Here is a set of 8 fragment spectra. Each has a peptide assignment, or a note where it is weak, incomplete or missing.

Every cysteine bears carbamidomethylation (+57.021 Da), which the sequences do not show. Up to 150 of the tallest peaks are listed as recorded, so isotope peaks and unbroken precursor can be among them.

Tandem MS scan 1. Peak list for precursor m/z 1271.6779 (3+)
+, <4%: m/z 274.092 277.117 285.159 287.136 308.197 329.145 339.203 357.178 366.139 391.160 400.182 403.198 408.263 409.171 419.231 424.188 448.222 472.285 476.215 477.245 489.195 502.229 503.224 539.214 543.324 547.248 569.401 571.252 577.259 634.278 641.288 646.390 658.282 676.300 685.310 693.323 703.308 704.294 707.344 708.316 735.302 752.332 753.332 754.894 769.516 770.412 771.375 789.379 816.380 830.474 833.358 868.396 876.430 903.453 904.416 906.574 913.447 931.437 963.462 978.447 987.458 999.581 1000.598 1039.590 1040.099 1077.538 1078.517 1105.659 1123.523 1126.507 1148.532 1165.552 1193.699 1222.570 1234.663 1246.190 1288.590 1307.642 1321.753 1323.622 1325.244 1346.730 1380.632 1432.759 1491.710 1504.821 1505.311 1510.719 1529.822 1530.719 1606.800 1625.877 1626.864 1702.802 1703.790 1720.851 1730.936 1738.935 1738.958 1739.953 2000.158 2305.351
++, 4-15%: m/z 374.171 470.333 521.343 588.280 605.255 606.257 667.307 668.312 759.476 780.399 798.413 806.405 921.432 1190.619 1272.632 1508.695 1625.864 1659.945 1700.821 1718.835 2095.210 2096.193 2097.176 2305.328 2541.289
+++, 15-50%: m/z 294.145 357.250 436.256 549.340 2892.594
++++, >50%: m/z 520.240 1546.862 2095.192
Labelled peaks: 357.25 y3 | 470.33 y4 | 569.40 y5 | 769.52 y7 | 906.57 y8 | 1105.66 y10 | 1546.86 y14 | 1659.95 y15 | 830.47 y15++ | 999.58 y18++ | 2095.19 y19 | 2305.33 y21 | 2892.59 y27 | 693.32 b7 | 806.41 b8 | 921.43 b9 | 1165.55 b11 | 1222.57 b12 | 1323.62 b13 | 1380.63 b14 | 1508.70 b15 | 1718.84 b17 | 1529.82 y14-NH3 | 1039.59 y19-NH3++ | 357.18 b4-H2O | 676.30 b7-NH3 | 789.38 b8-NH3 | 1148.53 b11-NH3 | 1700.82 b17-H2O | 287.14 int(TGQ) | 308.20 int(PLP) | 339.20 int(QPL) | 400.18 int(GNLD) | 403.20 int(PFGT) | 409.17 int(SSSF) | 436.26 int(QPLP) | 549.34 int(PPLQI) | 588.28 int(PFGTGQ) | 641.29 int(PQ[+0.9840]QSAQ) | 646.39 int(PLPPLQ) | 1040.10 y19-NH3++ isotope | 2096.19 y19 isotope
Candidates, best first:
#1 LSSSFGNLDPFGTGQPLPPLQIPQ[+0.9840]QSAQHSIVLPLK (45%)
#2 LSSSFGNLDPFGTGQPLPPLQIPQQ[+0.9840]SAQHSIVLPLK (35%)
#3 LSSSFGNLDPFGTGQPLPPLQIPQQSAQ[+0.9840]HSIVLPLK (5%)
The site of the modification is ambiguous.
Protein: Protein transport protein Sec31A (Sec31a, Q3UPL0)

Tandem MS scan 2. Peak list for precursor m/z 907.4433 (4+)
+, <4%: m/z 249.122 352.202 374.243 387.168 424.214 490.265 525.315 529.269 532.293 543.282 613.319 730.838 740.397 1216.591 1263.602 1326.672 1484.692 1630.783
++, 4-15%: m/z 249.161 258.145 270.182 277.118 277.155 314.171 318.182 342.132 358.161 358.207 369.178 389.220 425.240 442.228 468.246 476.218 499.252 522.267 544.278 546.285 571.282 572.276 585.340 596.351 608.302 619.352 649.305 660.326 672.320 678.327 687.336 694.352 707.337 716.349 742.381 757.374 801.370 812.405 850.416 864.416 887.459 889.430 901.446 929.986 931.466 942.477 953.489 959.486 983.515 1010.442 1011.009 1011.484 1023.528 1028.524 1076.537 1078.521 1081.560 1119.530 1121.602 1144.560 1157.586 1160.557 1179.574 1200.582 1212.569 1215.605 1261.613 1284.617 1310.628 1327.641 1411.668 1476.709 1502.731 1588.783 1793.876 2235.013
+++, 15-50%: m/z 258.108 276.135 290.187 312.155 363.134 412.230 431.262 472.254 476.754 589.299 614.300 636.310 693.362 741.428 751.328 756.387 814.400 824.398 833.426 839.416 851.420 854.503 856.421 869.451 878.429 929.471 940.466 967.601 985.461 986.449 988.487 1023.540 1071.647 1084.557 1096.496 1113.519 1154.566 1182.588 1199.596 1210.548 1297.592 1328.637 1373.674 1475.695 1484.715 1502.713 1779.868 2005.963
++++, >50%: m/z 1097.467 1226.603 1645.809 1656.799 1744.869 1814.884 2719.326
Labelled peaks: 572.28 y11++ | 1200.58 y12 | 1328.64 y13 | 529.27 y16+++ | 1779.87 y18 | 1154.57 y24++ | 258.15 b3 | 856.42 b9 | 1261.61 b14 | 1160.56 b38+++ | 543.28 y5-H2O | 1182.59 y12-H2O | 1310.63 y13-H2O | 613.32 b7-H2O | 614.30 b7-NH3 | 839.42 b9-NH3 | 851.42 b20-NH3++
Candidates, best first:
#1 GSLGMKGPQGPPGPGGQAGSQGHLGSQGNKGEPGDLGEK as its M+1 isotope (60%)

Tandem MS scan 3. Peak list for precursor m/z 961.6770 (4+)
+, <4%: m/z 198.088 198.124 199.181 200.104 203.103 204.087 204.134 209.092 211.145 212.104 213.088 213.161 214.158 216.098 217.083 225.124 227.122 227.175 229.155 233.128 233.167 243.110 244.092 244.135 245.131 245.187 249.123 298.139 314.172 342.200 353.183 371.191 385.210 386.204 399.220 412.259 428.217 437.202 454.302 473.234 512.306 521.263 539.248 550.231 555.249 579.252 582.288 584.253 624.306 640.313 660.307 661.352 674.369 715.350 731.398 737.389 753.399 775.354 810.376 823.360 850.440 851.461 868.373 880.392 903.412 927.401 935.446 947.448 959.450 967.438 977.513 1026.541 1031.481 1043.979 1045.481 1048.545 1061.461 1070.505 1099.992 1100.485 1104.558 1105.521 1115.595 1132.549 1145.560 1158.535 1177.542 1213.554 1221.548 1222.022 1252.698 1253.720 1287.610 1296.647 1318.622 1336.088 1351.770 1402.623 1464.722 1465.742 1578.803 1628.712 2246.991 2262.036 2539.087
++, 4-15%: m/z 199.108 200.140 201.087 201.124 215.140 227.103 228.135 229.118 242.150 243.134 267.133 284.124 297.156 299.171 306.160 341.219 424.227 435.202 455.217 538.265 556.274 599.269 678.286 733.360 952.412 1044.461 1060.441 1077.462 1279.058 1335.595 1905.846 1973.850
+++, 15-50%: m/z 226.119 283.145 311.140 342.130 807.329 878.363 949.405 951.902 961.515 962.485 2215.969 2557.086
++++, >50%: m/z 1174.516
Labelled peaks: 306.16 y2 | 435.20 y3 | 550.23 y4 | 678.29 y5 | 807.33 y6 | 878.36 y7 | 949.41 y8 | 1077.46 y9 | 1174.52 y10 | 1287.61 y11 | 1402.62 y12 | 1628.71 y14 | 311.14 b2 | 424.23 b3 | 624.31 b5 | 737.39 b6 | 1973.85 b17 | 2215.97 b19 | 2557.09 b22 | 1060.44 y9-NH3 | 579.25 y10-NH3++ | 2539.09 b22-H2O | 283.15 a2 | 198.12 int(PQ-CO) | 199.11 int(EP-CO) | 199.18 int(LL-CO) | 200.10 int(QA) | 201.09 int(AE) | 201.12 int(LS) | 209.09 int(EP-H2O) | 211.15 int(LP) | 212.10 int(PN) | 215.14 int(EL-CO) | 216.10 int(EN-CO) | 225.12 int(EL-H2O) | 226.12 int(PQ) | 227.10 int(EP) | 227.18 int(LL) | 229.12 int(DL) | 243.11 int(NQ) | 243.13 int(EL) | 244.09 int(EN) | 297.16 int(PQA) | 314.17 int(LAE) | 342.13 int(PED) | 455.22 int(PEDL) | 227.12 int(PQ) isotope | 244.14 int(EL) isotope
Candidates, best first:
#1 YFLAELLSEPNQTENDALEPEDLPQAAEQDEMR and a calcium ion in place of two protons (+37.947 Da), position not fixed by the fragments (90%)
Protein: Somatostatin (Sst, P60041)

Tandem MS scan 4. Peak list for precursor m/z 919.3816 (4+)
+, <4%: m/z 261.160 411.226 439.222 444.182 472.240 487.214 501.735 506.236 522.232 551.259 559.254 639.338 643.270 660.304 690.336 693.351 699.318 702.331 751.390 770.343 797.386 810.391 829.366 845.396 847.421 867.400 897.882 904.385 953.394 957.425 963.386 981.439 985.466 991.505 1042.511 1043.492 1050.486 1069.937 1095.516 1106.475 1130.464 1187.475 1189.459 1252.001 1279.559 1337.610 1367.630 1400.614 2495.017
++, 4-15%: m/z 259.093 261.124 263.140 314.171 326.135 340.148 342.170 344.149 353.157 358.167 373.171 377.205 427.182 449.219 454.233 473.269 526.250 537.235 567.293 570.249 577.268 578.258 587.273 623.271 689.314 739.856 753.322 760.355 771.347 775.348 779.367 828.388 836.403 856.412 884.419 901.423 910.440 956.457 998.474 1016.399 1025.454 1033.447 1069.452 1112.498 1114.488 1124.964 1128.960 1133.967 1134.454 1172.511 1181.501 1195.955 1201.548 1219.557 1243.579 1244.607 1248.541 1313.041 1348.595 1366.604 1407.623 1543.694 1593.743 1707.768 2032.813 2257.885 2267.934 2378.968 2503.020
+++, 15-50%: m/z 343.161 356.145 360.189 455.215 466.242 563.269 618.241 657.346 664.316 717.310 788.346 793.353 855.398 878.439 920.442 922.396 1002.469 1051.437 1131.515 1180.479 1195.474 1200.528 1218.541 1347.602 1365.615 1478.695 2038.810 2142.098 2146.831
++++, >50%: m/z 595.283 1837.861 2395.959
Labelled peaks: 377.21 y3 | 506.24 y4 | 563.27 y5 | 664.32 y6 | 793.35 y7 | 922.40 y8 | 1051.44 y9 | 1180.48 y10 | 1279.56 y11 | 897.88 b15++ | 2038.81 b17 | 1069.45 b18++ | 1133.97 b19++ | 2395.96 b20 | 2495.02 b21 | 775.35 y7-H2O | 904.39 y8-H2O | 1033.45 y9-H2O | 1112.50 b10-H3PO4 | 953.39 b16-H2O++ | 1124.96 b19-H2O++ | 2378.97 b20-NH3 | 1189.46 b20-H2O++
Candidates, best first:
#1 ADIDNKEQS[+79.9663]ELDQDLEDVEEVEEEETGEETK (55%)

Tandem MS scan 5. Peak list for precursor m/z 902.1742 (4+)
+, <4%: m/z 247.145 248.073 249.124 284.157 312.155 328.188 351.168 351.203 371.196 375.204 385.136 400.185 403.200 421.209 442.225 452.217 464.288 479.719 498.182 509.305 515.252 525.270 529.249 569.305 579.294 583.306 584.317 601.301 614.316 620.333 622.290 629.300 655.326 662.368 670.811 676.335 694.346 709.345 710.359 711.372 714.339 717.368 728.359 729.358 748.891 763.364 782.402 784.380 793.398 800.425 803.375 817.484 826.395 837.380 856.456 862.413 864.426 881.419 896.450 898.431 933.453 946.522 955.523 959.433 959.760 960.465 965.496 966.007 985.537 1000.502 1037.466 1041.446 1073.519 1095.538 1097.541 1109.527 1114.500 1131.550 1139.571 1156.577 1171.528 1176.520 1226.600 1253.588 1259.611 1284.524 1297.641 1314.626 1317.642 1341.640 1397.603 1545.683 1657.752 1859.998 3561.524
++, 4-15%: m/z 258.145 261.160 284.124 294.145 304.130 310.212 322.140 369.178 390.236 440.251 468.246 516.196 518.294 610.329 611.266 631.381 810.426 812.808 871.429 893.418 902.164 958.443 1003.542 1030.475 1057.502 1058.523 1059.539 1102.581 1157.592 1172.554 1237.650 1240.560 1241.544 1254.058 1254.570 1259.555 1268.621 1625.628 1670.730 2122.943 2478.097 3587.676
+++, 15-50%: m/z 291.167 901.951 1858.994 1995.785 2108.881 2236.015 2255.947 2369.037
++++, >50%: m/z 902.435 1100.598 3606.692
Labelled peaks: 291.17 y3 | 390.24 y4 | 518.29 y5 | 631.38 y6 | 817.48 y8 | 946.52 y9 | 1003.54 y10 | 1100.60 y11 | 1237.65 y12 | 1317.64 y25++ | 322.14 b3 | 421.21 b4 | 1995.79 b18 | 2108.88 b19 | 2255.95 b20 | 2369.04 b21 | 985.54 y10-H2O | 610.33 y12-H2O++ | 304.13 b3-H2O | 403.20 b4-H2O | 1397.60 b13-NH3 | 294.15 a3 | 258.15 int(GTV) | 261.16 int(IF) | 284.12 int(PGE) | 583.31 int(PGESVI)
Candidates, best first:
#1 YGTVWSDYVGGTQGDLEEIFLHPGESVIQVSGK plus a calcium ion in place of two protons (+37.947 Da), site not determined (40%)

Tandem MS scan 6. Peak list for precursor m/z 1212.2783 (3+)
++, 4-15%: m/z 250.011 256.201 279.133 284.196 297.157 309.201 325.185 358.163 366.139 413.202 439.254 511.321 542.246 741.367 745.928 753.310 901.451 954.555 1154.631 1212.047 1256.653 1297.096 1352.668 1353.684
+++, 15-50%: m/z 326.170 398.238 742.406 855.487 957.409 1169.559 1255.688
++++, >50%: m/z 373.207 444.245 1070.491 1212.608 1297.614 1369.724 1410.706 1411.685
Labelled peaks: 373.21 y3 | 444.25 y4 | 742.41 y7 | 855.49 y8 | 954.56 y9 | 1154.63 y11 | 1255.69 y12 | 1369.72 y13 | 753.31 b7 | 957.41 b9 | 1070.49 b10 | 1169.56 b11 | 1297.61 b12 | 1410.71 b13 | 1297.10 b24-NH3++ | 284.20 int(AVI) | 326.17 int(PLD) | 398.24 int(AVIN) | 413.20 int(PLDS) | 439.25 int(LPLD) | 542.25 int(PLDSE)
Candidates, best first:
#1 NEDASVHGFIVQLPLDSENSINTEAVINAIAPEK (90%)
Share of listed intensity explained: 72%; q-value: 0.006; Protein: C-1-tetrahydrofolate synthase, cytoplasmic (Mthfd1, Q922D8)

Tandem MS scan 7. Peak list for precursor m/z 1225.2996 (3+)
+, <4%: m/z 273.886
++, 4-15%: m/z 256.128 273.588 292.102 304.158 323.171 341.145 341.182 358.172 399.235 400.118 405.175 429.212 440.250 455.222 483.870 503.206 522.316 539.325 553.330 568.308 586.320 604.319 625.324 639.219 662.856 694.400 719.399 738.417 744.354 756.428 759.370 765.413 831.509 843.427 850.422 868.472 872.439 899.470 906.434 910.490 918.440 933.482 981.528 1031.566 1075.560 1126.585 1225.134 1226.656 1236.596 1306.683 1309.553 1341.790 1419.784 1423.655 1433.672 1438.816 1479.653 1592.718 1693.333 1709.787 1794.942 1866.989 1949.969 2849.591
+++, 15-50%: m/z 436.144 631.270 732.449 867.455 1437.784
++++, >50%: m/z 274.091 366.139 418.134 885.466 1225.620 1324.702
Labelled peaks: 1306.68 y11 | 1709.79 y14 | 586.32 b7 | 756.43 b9 | 885.47 b10 | 1126.59 b13 | 1324.70 b15 | 1437.78 b16 | 1794.94 b19 | 1693.33 y32-NH3++ | 341.18 b4-H2O | 455.22 b6-H2O | 568.31 b7-H2O | 625.32 b8-H2O | 738.42 b9-H2O | 867.46 b10-H2O | 1419.78 b16-H2O | 358.17 int(TQQ) | 405.18 int(FEQ) | 440.25 int(PGSVV) | 503.21 int(PEFE) | 553.33 int(PGSVVI) | 631.27 int(PEFEQ) | 744.35 int(PEFEQI)
Candidates, best first:
#1 IGTSGGIGLEPGSVVITQQAVNECFKPEFEQIVLG (90%)
Share of listed intensity explained: 38%; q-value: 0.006; Protein: Uridine phosphorylase 1 (Upp1, P52624)

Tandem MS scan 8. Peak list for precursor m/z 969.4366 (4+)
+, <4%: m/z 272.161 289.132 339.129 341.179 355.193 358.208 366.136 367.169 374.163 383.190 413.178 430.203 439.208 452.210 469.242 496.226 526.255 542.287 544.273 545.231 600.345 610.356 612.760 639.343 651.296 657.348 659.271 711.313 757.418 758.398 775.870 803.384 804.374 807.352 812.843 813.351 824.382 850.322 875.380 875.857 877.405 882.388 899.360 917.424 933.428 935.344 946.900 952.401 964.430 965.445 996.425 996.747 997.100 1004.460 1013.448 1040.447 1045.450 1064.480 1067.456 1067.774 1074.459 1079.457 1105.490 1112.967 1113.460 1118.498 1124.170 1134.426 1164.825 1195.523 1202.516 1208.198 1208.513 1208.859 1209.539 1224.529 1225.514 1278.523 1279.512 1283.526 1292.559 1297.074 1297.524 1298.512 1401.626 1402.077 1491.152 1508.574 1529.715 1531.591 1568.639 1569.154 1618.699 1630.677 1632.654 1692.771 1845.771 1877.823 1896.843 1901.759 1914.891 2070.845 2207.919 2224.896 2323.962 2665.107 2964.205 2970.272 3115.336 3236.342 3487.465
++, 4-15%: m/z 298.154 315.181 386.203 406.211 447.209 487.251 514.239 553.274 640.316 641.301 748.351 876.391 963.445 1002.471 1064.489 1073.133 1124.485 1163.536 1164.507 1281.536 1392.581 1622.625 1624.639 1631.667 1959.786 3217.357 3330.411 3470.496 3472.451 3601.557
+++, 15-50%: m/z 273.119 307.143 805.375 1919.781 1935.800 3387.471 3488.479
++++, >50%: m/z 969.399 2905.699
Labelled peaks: 964.43 y16++ | 1209.54 y31+++ | 545.23 b5 | 1163.54 b10 | 1292.56 b11 | 711.31 b12++ | 917.42 b16++ | 1508.57 y12-NH3 | 965.45 b17-NH3++ | 1064.49 b19-NH3++ | 1401.63 b25-NH3++
Candidates, best first:
#1 SCLPSHHSTREEPAFPLPTGFCPRGYEECQNGR as its M+1 isotope (20%)
#2 SCLPSHHSTREEPAFPLPTGFCPRGYEECQN[+0.9840]GR (5%)
The 1 Da shift has two readings: isotope or deamidation.

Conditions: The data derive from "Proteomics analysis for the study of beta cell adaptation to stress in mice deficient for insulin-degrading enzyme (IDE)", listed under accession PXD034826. The sample is from Mus musculus. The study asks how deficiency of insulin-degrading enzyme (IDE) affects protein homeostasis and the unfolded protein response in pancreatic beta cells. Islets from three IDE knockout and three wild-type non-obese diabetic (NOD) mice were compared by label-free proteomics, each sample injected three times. Proteins were digested with trypsin. MS used: timsTOF. Fragments with a clear isotope pattern were recalculated as singly charged ions.